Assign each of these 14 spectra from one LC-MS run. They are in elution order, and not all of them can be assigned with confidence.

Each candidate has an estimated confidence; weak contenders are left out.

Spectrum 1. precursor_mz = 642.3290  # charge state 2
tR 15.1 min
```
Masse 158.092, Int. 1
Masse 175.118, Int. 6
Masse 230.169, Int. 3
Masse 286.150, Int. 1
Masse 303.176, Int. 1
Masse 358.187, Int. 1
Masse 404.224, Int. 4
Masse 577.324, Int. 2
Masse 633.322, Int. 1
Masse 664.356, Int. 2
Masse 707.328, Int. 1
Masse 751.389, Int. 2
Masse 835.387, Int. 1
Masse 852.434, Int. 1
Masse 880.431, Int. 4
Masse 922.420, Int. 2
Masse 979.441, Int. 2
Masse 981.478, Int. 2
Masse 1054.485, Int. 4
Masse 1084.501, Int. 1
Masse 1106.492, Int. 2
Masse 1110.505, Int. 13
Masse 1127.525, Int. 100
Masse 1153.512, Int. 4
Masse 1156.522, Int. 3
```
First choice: [TMTpro]-GSQSSETQR
Estimated confidence: confident
Also possible: nothing close
Error: -0.3 ppm
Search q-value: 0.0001
Source protein: Nucleolar protein 9 (Nop9, Q8BMC4)
Fragment ions: {"y1-NH3": 158.092, "y1": 175.118, "y2-NH3": 286.150, "y2": 303.176, "y3": 404.224, "b3": 577.324, "precursor-H2O²⁺": 633.322, "b4": 664.356, "y6": 707.328, "b5": 751.389, "y7": 835.387, "a6": 852.434, "b6": 880.431, "y8": 922.420, "b7": 981.478}

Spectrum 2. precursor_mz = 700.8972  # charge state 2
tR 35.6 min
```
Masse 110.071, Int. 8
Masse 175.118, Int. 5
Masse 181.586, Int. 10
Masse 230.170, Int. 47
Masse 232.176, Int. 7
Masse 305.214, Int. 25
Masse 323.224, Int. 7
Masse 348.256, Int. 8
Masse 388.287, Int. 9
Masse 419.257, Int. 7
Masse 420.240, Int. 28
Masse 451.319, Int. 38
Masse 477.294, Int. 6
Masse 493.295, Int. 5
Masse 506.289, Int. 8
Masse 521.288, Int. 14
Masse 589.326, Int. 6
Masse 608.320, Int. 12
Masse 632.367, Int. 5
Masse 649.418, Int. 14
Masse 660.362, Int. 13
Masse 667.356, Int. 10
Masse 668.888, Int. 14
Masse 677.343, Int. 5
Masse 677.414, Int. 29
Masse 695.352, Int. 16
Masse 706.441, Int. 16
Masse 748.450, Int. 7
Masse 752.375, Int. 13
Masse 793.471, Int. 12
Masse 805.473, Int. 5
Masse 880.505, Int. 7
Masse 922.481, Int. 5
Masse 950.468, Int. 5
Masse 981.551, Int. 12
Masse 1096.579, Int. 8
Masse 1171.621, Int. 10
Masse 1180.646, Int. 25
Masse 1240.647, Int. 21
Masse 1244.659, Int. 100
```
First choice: [TMTpro]-DTSSGPTK[TMTpro]
Estimated confidence: confident
Also possible: nothing close
Error: -0.4 ppm
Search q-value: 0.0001
Source protein: Pericentrin (Pcnt, P48725)
Fragment ions: {"cleaved tag": 305.214, "b1": 420.240, "y1": 451.319, "a2": 493.295, "b2": 521.288, "b3": 608.320, "y3": 649.418, "a4": 667.356, "b4-H2O": 677.343, "b4": 695.352, "y4": 706.441, "b5": 752.375, "y5": 793.471, "y6": 880.505, "a7": 922.481, "b7": 950.468, "y7": 981.551}

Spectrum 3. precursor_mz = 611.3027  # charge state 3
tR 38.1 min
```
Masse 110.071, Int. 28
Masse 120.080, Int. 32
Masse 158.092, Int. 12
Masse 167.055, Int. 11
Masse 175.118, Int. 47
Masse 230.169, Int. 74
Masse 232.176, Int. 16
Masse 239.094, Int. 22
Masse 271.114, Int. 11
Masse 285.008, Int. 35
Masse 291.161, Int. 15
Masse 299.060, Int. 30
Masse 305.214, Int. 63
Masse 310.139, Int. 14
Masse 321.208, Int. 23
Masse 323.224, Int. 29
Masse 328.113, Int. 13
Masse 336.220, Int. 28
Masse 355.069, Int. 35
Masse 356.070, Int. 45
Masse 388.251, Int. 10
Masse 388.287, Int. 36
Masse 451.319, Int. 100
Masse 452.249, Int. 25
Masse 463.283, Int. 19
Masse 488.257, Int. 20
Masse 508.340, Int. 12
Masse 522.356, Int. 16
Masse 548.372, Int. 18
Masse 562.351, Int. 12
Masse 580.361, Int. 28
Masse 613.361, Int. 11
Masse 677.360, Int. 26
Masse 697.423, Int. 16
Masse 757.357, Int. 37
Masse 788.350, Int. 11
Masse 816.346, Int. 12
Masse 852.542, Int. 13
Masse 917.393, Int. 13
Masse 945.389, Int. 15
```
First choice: [TMTpro]-M[Oxidation]PGAPETAPGDGAGAGR
Estimated confidence: fairly confident
Also possible: nothing close
Error: +0.4 ppm
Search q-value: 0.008
Source protein: Rho-associated protein kinase (Rock2, F8VPK5)
Fragment ions: {"y1-NH3": 158.092, "y1": 175.118, "cleaved tag": 305.214, "b1": 452.249, "y6": 488.257, "b4-CH4SO": 613.361, "b4": 677.360, "y9": 757.357}

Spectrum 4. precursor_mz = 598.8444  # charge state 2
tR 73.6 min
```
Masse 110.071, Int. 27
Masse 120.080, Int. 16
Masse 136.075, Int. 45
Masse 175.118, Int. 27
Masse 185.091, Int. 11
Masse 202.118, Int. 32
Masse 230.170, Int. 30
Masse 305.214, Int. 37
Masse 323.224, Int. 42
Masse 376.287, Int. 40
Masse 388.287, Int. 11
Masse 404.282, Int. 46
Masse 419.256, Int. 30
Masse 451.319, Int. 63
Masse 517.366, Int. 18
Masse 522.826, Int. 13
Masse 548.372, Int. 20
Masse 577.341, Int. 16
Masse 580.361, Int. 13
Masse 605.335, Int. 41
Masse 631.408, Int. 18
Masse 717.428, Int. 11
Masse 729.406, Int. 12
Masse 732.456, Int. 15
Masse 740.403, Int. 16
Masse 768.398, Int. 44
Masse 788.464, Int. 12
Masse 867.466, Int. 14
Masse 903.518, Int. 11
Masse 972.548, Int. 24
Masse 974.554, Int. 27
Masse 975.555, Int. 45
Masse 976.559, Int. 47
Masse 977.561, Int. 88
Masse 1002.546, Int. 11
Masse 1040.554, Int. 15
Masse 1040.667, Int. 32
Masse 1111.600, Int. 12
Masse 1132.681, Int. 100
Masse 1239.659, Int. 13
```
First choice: [TMTpro]-VMM[Oxidation]VALGR
Estimated confidence: tentative
Also possible: [TMTpro]-VM[Oxidation]MVALGR, tentative
Source protein: mRNA turnover protein 4 homolog (Mrto4, Q9D0I8)
Fragment ions, assuming the first: {"y1": 175.118, "cleaved tag": 305.214, "a1": 376.287, "b1": 404.282, "b4-CH4SO": 717.428, "y7-CH4SO": 729.406, "b5-CH4SO": 788.464}

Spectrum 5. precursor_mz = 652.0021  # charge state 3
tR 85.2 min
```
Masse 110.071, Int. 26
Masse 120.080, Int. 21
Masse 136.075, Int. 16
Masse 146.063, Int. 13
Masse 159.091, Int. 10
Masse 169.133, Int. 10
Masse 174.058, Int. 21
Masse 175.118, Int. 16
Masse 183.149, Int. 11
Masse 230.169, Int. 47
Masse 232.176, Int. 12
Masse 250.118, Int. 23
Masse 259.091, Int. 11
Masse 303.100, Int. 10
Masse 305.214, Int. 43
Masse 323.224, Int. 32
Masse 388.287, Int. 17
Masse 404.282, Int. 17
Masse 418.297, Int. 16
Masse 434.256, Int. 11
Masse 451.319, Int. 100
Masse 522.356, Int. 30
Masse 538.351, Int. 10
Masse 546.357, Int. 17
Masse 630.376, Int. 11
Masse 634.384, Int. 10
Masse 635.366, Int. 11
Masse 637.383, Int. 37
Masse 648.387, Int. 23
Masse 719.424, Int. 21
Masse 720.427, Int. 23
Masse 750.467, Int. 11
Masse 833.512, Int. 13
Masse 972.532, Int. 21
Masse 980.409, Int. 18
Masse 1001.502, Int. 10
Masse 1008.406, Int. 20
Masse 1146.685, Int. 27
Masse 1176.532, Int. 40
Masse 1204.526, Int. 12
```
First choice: [Acetyl]-MEESGFREPVLDAK[TMTpro]
Estimated confidence: confident
Also possible: nothing close
Error: +0.3 ppm
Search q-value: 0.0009
Source protein: COMM domain-containing protein 6 (Commd6, Q3V4B5)
Fragment ions: {"F immonium": 120.080, "a1": 146.063, "b1": 174.058, "b2": 303.100, "cleaved tag": 305.214, "y1": 451.319, "y2": 522.356, "y3": 637.383, "y4": 750.467, "a8": 980.409, "b8": 1008.406, "a10": 1176.532, "b10": 1204.526}

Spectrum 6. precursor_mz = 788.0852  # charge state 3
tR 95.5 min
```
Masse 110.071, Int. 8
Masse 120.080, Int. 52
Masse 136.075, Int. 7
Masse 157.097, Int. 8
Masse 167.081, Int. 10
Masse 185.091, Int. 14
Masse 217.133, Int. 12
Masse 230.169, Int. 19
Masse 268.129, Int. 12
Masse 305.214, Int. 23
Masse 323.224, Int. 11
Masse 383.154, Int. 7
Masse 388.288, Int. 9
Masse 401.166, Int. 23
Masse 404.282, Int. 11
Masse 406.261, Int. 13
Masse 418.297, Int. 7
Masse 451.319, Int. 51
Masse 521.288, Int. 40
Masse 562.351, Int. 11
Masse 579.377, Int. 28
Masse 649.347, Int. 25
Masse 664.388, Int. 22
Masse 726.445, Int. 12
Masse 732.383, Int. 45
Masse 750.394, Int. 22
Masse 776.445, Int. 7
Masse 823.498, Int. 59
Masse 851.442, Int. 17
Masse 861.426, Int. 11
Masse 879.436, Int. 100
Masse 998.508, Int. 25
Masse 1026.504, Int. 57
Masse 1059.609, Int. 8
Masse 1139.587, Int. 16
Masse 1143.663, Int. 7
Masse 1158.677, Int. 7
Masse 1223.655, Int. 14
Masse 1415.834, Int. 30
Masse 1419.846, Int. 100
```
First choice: [TMTpro]-TDQTEFIPSTDPFQK[TMTpro]
Estimated confidence: confident
Also possible: nothing close
Error: -0.5 ppm
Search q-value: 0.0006
Source protein: Coiled-coil domain-containing protein 134 (Ccdc134, Q8C7V8)
Fragment ions: {"F immonium": 120.080, "int PS-CO": 157.097, "int PS-H2O": 167.081, "int PS": 185.091, "cleaved tag": 305.214, "int PSTD": 401.166, "b1": 406.261, "y1": 451.319, "b2": 521.288, "y2-NH3": 562.351, "y2": 579.377, "b3": 649.347, "y3": 726.445, "b4-H2O": 732.383, "b4": 750.394, "y4": 823.498, "a5": 851.442, "b5-H2O": 861.426, "b5": 879.436, "a6": 998.508, "b6": 1026.504, "b7": 1139.587, "y8": 1223.655}

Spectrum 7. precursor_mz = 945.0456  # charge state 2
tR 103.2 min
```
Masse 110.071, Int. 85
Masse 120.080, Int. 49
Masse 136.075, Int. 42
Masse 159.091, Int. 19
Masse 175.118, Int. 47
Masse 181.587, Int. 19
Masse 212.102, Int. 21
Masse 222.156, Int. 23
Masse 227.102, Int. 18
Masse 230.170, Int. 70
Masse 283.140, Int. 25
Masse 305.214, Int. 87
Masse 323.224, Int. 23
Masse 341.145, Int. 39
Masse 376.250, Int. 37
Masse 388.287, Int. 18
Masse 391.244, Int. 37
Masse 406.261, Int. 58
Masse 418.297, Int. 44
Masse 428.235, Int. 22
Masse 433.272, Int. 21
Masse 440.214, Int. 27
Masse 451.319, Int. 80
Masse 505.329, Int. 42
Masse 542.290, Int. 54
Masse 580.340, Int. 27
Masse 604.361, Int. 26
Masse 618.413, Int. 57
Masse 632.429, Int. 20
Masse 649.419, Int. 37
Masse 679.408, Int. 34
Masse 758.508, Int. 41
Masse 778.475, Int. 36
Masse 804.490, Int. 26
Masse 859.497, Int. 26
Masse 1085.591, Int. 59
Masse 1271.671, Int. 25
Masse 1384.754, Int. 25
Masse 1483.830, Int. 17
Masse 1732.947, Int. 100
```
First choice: [TMTpro]-TVLWPENVSVSVVR
Estimated confidence: fairly confident
Also possible: nothing close
Error: +1.2 ppm
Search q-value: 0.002
Fragment ions: {"W immonium": 159.091, "y1": 175.118, "cleaved tag": 305.214, "int PEN": 341.145, "b1": 406.261, "int PENV": 440.214, "b2": 505.329, "b3": 618.413, "b4": 804.490, "y8": 859.497, "y10": 1085.591, "y11": 1271.671, "y12": 1384.754, "y13": 1483.830}

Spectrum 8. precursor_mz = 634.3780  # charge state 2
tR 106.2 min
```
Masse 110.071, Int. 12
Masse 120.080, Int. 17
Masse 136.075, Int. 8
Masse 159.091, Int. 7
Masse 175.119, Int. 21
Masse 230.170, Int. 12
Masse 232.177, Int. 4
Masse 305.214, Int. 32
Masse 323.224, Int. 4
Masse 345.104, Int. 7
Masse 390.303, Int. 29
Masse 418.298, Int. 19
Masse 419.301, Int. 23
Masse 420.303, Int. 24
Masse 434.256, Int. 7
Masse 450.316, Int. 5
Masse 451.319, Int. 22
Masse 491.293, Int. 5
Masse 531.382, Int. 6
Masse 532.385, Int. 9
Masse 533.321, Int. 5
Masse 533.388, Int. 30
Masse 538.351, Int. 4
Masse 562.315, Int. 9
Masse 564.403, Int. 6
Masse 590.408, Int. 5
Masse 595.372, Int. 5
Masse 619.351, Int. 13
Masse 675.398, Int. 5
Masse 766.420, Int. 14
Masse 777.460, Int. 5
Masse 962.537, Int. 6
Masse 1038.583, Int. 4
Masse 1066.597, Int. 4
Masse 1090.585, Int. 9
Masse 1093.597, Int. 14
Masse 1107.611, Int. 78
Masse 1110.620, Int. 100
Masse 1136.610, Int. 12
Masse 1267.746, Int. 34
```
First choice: [TMTpro]-WQFLTLR
Estimated confidence: fairly confident
Also possible: nothing close
Error: +0.4 ppm
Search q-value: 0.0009
Source protein: Leucine--tRNA ligase, cytoplasmic (Lars1, Q8BMJ2)
Fragment ions: {"F immonium": 120.080, "W immonium": 159.091, "y1": 175.119, "cleaved tag": 305.214, "b1": 491.293, "b2": 619.351, "b3": 766.420, "y6": 777.460, "b5-H2O": 962.537, "precursor": 1267.746}

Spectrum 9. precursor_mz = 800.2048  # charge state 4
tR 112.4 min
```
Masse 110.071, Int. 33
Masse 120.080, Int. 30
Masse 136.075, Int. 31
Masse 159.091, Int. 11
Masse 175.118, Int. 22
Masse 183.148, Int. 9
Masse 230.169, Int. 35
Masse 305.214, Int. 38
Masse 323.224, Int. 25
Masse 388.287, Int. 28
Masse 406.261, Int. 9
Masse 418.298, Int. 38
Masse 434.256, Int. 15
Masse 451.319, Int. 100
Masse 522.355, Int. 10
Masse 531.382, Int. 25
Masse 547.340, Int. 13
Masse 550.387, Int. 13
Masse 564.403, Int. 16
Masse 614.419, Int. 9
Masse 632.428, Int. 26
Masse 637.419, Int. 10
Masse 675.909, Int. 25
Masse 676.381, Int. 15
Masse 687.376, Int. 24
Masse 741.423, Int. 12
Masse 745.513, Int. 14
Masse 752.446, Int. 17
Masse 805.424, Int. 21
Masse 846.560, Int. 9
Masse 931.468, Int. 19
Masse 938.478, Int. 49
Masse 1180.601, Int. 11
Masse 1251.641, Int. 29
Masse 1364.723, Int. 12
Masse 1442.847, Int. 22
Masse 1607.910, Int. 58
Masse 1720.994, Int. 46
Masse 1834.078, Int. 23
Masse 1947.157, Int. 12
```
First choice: [TMTpro]-EIEELK[TMTpro]QELILAEIHNGVEQVR
Estimated confidence: confident
Also possible: nothing close
Error: -1.6 ppm
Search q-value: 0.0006
Source protein: Aminoacyl tRNA synthase complex-interacting multifunctional protein 1 (Aimp1, P31230)
Fragment ions: {"H immonium": 110.071, "y1": 175.118, "cleaved tag": 305.214, "a1": 406.261, "b1": 434.256, "b2": 547.340, "b6²⁺": 675.909, "b3": 676.381, "y6": 687.376, "b4": 805.424, "y8": 938.478, "y10": 1180.601, "y11": 1251.641, "y12": 1364.723, "b8": 1607.910, "b9": 1720.994, "b10": 1834.078, "b11": 1947.157}

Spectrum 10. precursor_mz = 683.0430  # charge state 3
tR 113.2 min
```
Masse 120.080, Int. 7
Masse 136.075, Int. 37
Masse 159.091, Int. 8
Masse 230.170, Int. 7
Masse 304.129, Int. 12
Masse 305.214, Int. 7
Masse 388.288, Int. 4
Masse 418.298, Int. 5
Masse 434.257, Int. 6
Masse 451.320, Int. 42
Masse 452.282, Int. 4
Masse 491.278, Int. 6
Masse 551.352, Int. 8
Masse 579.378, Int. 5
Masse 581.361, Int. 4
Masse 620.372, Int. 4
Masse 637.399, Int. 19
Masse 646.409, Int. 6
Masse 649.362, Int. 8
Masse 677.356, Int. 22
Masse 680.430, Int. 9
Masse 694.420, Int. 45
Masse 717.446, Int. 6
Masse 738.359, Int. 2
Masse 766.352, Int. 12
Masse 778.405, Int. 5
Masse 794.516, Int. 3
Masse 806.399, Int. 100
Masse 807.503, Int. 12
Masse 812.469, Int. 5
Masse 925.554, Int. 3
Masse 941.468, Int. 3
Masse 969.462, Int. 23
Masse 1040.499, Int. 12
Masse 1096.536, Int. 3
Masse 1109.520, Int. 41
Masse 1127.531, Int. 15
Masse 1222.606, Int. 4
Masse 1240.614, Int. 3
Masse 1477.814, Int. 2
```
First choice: [TMTpro]-EGWEYASLIGWK[TMTpro]
Estimated confidence: confident
Also possible: nothing close
Error: +0.0 ppm
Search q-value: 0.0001
Source protein: Myoferlin (Myof, Q69ZN7)
Fragment ions: {"Y immonium": 136.075, "W immonium": 159.091, "cleaved tag": 305.214, "b1": 434.257, "y1": 451.320, "y5-NH3²⁺": 452.282, "b2": 491.278, "y2-NH3": 620.372, "y2": 637.399, "a3": 649.362, "b3": 677.356, "y3": 694.420, "a4": 778.405, "b4": 806.399, "y4": 807.503, "a5": 941.468, "b5": 969.462, "b6": 1040.499, "b7-H2O": 1109.520, "b7": 1127.531, "b8-H2O": 1222.606, "b8": 1240.614}

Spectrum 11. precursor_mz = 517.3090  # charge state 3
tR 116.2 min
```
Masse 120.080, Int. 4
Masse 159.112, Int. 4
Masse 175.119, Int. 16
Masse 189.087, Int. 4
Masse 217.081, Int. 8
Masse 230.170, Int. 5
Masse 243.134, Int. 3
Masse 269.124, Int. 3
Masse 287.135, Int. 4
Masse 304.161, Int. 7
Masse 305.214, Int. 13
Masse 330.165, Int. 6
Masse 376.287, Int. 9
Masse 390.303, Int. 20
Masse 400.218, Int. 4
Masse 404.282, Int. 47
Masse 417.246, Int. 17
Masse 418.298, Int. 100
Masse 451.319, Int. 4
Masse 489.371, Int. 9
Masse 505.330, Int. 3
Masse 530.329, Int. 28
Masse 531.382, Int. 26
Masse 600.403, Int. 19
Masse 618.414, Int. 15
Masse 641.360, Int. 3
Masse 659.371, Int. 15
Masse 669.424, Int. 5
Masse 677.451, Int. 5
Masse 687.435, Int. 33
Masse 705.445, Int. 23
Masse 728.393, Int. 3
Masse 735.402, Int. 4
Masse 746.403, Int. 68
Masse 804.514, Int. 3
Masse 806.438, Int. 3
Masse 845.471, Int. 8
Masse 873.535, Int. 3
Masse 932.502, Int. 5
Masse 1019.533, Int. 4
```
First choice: [TMTpro]-IISSVSELLER
Estimated confidence: confident
Also possible: nothing close
Error: +0.3 ppm
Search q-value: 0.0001
Fragment ions: {"y1": 175.119, "int SE-CO": 189.087, "int SE": 217.081, "int EL": 243.134, "y2-NH3": 287.135, "y2": 304.161, "cleaved tag": 305.214, "int SEL": 330.165, "a1": 390.303, "y3-NH3": 400.218, "y3": 417.246, "b1": 418.298, "y4": 530.329, "b2": 531.382, "b3-H2O": 600.403, "b3": 618.414, "y5-H2O": 641.360, "y5": 659.371, "a4": 677.451, "b4-H2O": 687.435, "b4": 705.445, "y6-H2O": 728.393, "y6": 746.403, "b5": 804.514, "y7": 845.471, "b6-H2O": 873.535, "y8": 932.502, "y9": 1019.533}

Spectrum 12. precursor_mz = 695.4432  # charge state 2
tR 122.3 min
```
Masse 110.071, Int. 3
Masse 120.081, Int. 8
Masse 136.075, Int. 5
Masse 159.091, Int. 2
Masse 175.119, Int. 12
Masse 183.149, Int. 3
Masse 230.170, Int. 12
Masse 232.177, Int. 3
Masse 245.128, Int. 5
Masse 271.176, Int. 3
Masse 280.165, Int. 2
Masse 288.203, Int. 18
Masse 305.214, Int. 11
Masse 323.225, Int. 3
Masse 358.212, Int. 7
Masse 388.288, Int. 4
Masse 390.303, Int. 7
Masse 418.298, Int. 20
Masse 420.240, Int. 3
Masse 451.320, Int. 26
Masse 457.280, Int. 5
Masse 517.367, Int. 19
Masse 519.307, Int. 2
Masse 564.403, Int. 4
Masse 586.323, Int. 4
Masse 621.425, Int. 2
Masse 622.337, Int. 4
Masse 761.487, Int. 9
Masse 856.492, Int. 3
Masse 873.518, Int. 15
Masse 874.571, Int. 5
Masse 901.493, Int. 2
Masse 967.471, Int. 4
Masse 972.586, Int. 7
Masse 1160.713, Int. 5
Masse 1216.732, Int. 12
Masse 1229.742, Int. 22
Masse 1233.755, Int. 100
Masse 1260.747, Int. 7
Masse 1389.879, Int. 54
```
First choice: [TMTpro]-LVPFLVELR
Estimated confidence: confident
Also possible: nothing close
Error: +0.2 ppm
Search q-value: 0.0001
Fragment ions: {"F immonium": 120.081, "y1": 175.119, "y2-NH3": 271.176, "y2": 288.203, "cleaved tag": 305.214, "int PFL": 358.212, "a1": 390.303, "b1": 418.298, "int VPFL": 457.280, "b2": 517.367, "int PFLVE": 586.323, "b4": 761.487, "y7-NH3": 856.492, "y7": 873.518, "b5": 874.571, "y8": 972.586, "precursor": 1389.879}

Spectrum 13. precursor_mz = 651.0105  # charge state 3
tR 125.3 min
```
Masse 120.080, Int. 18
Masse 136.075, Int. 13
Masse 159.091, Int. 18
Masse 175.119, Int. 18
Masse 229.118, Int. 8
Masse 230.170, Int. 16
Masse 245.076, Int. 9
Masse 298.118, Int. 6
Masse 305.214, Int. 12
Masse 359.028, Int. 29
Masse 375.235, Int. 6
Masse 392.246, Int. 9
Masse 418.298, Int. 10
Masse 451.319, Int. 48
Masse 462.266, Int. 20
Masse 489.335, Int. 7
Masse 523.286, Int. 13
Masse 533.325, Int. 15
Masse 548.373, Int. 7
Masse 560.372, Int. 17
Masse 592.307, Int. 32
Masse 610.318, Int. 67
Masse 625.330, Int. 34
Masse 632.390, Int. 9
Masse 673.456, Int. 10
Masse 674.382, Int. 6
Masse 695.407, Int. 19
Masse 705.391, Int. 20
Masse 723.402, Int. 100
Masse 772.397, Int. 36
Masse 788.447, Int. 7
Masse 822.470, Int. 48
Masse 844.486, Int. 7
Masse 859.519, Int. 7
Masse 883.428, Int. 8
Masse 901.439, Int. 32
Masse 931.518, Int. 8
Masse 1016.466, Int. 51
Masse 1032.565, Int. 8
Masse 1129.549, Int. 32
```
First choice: [TMTpro]-SMSLVLDEFYSSLR
Estimated confidence: confident
Also possible: nothing close
Error: +0.2 ppm
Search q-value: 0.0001
Source protein: GPN-loop GTPase 1 (Gpn1, Q8VCE2)
Fragment ions: {"F immonium": 120.080, "Y immonium": 136.075, "y1": 175.119, "int LD": 229.118, "int DE": 245.076, "cleaved tag": 305.214, "y3": 375.235, "b1": 392.246, "y4": 462.266, "b2": 523.286, "b3-H2O": 592.307, "b3": 610.318, "y5": 625.330, "a4": 695.407, "b4-H2O": 705.391, "b4": 723.402, "y6": 772.397, "b5": 822.470, "y7-H2O": 883.428, "y7": 901.439, "y8": 1016.466, "b7-H2O": 1032.565, "y9": 1129.549}

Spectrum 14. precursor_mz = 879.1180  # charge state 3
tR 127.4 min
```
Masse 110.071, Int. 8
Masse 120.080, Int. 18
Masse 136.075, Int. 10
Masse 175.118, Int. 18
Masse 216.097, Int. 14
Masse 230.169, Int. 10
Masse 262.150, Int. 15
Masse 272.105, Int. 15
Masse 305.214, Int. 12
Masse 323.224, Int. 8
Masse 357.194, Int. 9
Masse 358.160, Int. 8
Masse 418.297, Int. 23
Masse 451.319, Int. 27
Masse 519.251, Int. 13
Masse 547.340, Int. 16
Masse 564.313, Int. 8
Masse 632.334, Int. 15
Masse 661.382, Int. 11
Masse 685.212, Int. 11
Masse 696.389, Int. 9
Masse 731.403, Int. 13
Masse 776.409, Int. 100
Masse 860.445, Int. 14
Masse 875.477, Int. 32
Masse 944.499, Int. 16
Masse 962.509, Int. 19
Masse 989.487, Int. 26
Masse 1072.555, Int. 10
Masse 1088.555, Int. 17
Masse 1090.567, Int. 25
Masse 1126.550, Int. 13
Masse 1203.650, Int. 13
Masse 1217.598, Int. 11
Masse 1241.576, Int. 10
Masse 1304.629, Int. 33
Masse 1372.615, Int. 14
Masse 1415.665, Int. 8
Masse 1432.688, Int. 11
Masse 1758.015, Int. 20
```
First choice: [TMTpro]-LENDVSQLQSEVEEVIQESR
Estimated confidence: confident
Also possible: nothing close
Error: +0.5 ppm
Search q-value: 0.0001
Source protein: Myosin-8 (Myh8, P13542)
Fragment ions: {"y1": 175.118, "int SQ": 216.097, "y2": 262.150, "cleaved tag": 305.214, "int EVE": 358.160, "b1": 418.297, "y4": 519.251, "b2": 547.340, "y5": 632.334, "b3": 661.382, "y6": 731.403, "b4": 776.409, "y7": 860.445, "b5": 875.477, "b6-H2O": 944.499, "b6": 962.509, "y8": 989.487, "b7-H2O": 1072.555, "y9": 1088.555, "b7": 1090.567, "b8": 1203.650, "y10": 1217.598, "y11": 1304.629, "y12-NH3": 1415.665, "y12": 1432.688}

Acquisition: The sample is from Mus musculus. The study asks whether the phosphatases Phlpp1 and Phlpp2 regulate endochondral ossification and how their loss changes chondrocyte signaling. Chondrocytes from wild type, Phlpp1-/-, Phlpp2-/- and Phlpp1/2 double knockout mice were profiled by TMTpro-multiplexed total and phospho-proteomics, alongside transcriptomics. Sample details: material: chondrocytes; extract: total protein (unenriched); fraction: 12. Protease used: trypsin. Data acquired on Orbitrap Fusion Lumos.